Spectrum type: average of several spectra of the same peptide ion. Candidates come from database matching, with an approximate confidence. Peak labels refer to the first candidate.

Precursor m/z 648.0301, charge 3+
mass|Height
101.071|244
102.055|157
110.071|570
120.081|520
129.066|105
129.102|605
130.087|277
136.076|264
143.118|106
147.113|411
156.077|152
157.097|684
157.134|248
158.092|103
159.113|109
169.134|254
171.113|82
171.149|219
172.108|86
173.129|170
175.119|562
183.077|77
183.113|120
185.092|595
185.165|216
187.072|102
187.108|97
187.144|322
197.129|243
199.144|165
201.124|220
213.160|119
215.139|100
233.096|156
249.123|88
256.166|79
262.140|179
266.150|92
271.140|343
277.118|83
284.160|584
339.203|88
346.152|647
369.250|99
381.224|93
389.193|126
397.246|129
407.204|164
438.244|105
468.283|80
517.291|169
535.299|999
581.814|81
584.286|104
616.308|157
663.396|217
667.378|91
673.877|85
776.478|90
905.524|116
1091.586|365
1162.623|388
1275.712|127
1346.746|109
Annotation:
ion	m/z
y1 +K	147.113
y3 +PH	381.224
y4 +G	438.244
y5 +P	535.299
y6 +K	663.396
y7 +I	776.478
y8 +E	905.524
y10 +GE	1091.586
y11 +A	1162.623
y11^2+	581.814
y12 +L	1275.712
y13 +A	1346.746
y13^2+	673.877
b2 +SP	185.092
b3 +V	284.160
b4 +I	397.246
b5 +A	468.283
b7 +QA	667.378
y1-H2O	129.102
y1-NH3	130.087
b3-H2O	266.150
a2	157.097
a3	256.166
a4	369.250
internal-AG	129.066
internal-PV-CO	169.134
internal-VI-CO	185.165
internal-GE	187.072
internal-PV	197.129
internal-VI	213.160
internal-AQA	271.140
internal-PGPH	389.193
imm(Q)	101.071
imm(E)	102.055
imm(H)	110.071
Best hit: SPVIAQALAGEEIKPGPHK, probability 0.99
From protein: Cysteine synthase A (cysK, P0ABK5)
Residues: 208-226

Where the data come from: This one is from Escherichia coli. Precursor fragmentation: HCD.